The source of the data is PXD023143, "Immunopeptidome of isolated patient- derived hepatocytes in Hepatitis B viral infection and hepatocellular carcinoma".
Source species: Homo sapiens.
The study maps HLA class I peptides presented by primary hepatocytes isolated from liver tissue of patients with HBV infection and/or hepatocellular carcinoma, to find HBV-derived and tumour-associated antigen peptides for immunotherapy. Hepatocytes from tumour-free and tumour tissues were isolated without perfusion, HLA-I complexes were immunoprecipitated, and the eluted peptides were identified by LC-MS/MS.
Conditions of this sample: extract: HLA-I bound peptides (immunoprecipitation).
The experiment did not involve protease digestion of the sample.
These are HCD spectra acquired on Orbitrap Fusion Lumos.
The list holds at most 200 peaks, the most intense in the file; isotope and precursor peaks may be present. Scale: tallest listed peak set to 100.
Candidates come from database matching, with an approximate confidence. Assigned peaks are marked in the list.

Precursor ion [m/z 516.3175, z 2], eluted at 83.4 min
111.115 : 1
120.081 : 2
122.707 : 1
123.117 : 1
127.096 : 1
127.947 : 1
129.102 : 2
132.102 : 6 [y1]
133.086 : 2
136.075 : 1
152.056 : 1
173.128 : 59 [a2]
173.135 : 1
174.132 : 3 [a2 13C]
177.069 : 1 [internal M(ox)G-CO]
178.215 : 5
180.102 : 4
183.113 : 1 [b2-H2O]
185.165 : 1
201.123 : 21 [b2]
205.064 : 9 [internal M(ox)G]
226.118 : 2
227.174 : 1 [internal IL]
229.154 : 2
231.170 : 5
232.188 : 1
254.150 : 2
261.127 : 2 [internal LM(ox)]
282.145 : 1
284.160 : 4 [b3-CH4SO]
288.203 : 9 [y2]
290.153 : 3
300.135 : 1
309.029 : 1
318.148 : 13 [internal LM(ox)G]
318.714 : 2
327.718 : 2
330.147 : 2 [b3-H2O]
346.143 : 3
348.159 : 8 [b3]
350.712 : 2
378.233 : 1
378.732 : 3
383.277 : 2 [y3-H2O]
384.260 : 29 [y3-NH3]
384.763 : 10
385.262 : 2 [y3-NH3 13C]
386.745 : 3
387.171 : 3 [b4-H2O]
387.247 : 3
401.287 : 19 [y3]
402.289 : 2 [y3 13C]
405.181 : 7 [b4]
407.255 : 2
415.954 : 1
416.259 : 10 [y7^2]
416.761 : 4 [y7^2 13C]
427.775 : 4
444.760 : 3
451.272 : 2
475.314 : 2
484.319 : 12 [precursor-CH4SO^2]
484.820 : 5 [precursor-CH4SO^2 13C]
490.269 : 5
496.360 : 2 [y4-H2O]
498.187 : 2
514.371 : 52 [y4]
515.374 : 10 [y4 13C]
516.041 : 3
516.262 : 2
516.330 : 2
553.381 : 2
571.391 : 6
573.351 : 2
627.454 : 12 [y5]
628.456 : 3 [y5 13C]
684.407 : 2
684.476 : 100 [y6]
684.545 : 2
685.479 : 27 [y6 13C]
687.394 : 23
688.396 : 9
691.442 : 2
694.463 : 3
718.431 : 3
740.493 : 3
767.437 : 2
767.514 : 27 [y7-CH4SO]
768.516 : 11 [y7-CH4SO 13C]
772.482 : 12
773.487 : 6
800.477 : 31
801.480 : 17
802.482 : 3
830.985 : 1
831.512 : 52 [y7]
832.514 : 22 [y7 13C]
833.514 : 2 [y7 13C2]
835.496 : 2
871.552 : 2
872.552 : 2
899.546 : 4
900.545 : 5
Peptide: SLM(ox)GILLRI, 0.99
PTMs: oxidation on M3; Formula: C46H86N12O12S; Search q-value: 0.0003; Observed mass: 1030.620 Da; Residues whose order the peaks leave open: S1-L2